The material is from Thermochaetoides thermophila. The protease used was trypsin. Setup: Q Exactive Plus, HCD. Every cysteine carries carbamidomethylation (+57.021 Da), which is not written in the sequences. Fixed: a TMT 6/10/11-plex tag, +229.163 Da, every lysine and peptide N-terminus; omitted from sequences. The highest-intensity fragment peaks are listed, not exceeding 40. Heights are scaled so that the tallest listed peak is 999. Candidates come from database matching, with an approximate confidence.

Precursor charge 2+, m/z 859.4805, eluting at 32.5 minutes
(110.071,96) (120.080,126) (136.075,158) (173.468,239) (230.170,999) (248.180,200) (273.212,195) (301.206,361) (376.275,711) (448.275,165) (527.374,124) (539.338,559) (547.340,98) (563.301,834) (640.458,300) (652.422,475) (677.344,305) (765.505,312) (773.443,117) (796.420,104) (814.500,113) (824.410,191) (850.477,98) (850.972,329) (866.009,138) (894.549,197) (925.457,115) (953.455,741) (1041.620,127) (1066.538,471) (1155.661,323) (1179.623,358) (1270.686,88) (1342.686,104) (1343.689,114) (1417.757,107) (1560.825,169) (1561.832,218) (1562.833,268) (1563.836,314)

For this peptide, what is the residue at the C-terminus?
Lysine, symbol K.

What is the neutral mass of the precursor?
(m/z − 1.00728) × 2 = 1716.946 Da.

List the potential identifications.
AFDNFEILYK - high, 99%

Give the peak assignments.
mz,ion
376.275,y1
539.338,y2
652.422,y3
765.505,y4
894.549,y5
1041.620,y6
1155.661,y7
1270.686,y8
1417.757,y9
301.206,b1
448.275,b2
563.301,b3
677.344,b4
824.410,b5
953.455,b6
1066.538,b7
1179.623,b8
1342.686,b9
273.212,a1
796.420,a5
925.457,a6
850.477,precursor-H2O^2+
850.972,precursor-NH3^2+
120.080,F immonium
136.075,Y immonium
230.170,whole tag
1343.689,b9 isotope

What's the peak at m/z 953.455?
The peak at m/z 953.455 comes from b6, that is, the first 6 residues (AFDNFE), charge 1+.